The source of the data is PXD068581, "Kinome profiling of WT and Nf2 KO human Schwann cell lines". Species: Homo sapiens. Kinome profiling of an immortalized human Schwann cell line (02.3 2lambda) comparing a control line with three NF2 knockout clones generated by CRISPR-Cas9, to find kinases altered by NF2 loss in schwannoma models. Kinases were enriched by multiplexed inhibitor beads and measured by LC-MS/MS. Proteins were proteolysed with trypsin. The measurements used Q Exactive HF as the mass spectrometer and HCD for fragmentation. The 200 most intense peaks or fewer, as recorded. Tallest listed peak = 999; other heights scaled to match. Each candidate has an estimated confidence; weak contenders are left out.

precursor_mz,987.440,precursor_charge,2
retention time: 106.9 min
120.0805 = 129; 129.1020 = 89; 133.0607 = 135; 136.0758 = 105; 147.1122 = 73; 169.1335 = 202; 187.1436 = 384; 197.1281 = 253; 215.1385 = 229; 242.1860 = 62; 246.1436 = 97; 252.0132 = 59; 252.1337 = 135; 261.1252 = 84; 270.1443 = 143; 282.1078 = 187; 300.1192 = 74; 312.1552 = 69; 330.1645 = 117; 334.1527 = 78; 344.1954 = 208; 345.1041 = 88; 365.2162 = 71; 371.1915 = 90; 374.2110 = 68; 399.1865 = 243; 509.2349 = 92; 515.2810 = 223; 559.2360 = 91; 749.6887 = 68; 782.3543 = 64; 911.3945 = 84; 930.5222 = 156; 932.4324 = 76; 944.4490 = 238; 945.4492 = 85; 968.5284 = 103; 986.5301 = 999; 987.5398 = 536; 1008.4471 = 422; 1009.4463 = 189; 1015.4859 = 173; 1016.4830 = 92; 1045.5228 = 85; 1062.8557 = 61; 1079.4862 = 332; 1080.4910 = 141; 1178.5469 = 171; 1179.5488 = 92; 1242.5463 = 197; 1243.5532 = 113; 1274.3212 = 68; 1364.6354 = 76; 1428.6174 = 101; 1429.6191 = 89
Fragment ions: imm(F) (120.0805), y1-H2O (129.1020), imm(Y) (136.0758), y1 (147.1122), b3-H2O (282.1078), b3 (300.1192), y3-H2O (344.1954), a4 (371.1915), b4 (399.1865), y4 (509.2349), y6 (782.3543), y7 (911.3945), y8-CH4SO (944.4490), y8-CH4SO M+1 (945.4492), y8 (1008.4471), y8 M+1 (1009.4463), y9-CH4SO (1015.4859), y9-CH4SO M+1 (1016.4830), y9 (1079.4862), y9 M+1 (1080.4910), y10-CH4SO (1178.5469), y10-CH4SO M+1 (1179.5488), y10 (1242.5463), y10 M+1 (1243.5532), y11-CH4SO (1364.6354), y11 (1428.6174), y11 M+1 (1429.6191)
Possible peptides:
1) DSPVFWYAPEC[Carbamidomethyl]LM[Oxidation]QSK, 0.99
Elemental formula: C89H128N20O27S2
Theoretical neutral mass: 1972.8699 Da
Explained intensity: 45%
Cleavages seen: 10 of 15
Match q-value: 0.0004
Source protein: Tyrosine-protein kinase JAK1 (JAK1, P23458)
Residues: 1042-1057
Organism: Homo sapiens
Precursor neutral mass: 1972.865 Da
Stretches of unproven order: D1-P3, C11-L12, M13-S15